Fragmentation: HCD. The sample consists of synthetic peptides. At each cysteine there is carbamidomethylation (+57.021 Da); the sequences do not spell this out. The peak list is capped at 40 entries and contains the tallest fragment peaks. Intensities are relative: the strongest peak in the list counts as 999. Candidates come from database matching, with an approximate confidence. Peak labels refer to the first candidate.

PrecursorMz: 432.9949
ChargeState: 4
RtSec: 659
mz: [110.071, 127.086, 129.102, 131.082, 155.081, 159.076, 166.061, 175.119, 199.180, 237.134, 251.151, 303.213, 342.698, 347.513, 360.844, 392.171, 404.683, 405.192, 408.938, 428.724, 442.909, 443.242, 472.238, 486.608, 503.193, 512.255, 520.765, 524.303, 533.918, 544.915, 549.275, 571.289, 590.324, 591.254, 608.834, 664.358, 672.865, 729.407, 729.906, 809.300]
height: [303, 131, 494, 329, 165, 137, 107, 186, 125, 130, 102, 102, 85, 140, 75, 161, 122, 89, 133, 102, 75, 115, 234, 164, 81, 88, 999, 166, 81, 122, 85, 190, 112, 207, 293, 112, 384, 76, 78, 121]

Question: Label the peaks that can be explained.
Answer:
mz,ion
175.119,y1 +R
303.213,y2 +K
590.324,y5 +TGE
608.834,y10++
672.865,y11++ +Q
729.407,y12++ +I
486.608,y12+++
524.303,y13+++ +L
159.076,b2 +SA
664.358,y11-NH3++
131.082,a2
110.071,H immonium
729.906,y12++ isotope

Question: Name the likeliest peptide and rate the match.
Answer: SALIQHRPVHTGEKR
Probability correct: 0.99

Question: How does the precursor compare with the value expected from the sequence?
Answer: m/z calculated: 432.9959. Resulting error: -2.2 ppm.

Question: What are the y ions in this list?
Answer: y1, y2, y5, y10, y11, y12 and y13.